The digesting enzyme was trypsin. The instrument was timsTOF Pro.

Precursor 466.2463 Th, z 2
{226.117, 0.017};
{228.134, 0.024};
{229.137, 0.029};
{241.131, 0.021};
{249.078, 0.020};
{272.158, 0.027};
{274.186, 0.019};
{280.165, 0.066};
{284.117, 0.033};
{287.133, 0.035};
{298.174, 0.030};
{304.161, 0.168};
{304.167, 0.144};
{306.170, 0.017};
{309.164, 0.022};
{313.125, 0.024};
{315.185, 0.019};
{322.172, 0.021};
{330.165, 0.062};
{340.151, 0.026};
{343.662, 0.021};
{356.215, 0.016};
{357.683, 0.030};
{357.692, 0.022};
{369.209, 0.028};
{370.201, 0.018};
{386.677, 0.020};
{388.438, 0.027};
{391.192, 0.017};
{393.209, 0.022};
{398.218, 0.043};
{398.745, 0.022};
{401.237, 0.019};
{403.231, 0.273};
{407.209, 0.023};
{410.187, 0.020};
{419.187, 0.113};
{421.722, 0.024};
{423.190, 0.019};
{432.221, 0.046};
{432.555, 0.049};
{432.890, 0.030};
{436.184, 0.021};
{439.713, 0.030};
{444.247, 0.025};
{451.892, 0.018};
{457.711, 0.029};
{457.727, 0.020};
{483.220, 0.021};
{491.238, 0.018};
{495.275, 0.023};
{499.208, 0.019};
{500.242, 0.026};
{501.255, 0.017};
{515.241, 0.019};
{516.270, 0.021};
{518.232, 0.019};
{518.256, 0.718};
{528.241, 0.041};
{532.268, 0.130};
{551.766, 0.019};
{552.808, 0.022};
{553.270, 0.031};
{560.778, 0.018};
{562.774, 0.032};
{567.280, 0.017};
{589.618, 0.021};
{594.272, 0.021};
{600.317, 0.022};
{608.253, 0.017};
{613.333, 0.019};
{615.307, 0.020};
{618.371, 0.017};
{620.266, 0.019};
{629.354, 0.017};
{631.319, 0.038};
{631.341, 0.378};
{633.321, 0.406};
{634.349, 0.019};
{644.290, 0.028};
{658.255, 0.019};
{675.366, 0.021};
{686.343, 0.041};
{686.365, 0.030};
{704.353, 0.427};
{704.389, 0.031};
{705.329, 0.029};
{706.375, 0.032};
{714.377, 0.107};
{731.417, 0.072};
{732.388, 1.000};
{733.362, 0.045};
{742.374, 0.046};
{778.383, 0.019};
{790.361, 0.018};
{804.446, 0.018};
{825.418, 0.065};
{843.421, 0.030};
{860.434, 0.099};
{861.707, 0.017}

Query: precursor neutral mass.
The value is 930.478 Da, the product of (m/z − 1.00728) and 2.

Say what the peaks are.
y2 = 304.16, y3 = 419.19, y4 = 532.27, y5 = 633.32, y6 = 704.35, y8 = 860.43, b3 = 228.13, y2-NH3 = 287.13, y4-NH3 = 515.24, y5-H2O = 615.31, y6-H2O = 686.34, y7-H2O²⁺ = 393.21, y8-NH3 = 843.42, y8-H2O²⁺ = 421.72, parent-NH3²⁺ = 457.73, int. VAT = 272.16, int. TLD = 330.17

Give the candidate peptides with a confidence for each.
AGVATLDER
Conf.: 0.99
Further peaks fit a co-eluting peptide: AETLDVER (2+), giving y3 = 403.23, y4 = 518.26, y5 = 631.34, y6 = 732.39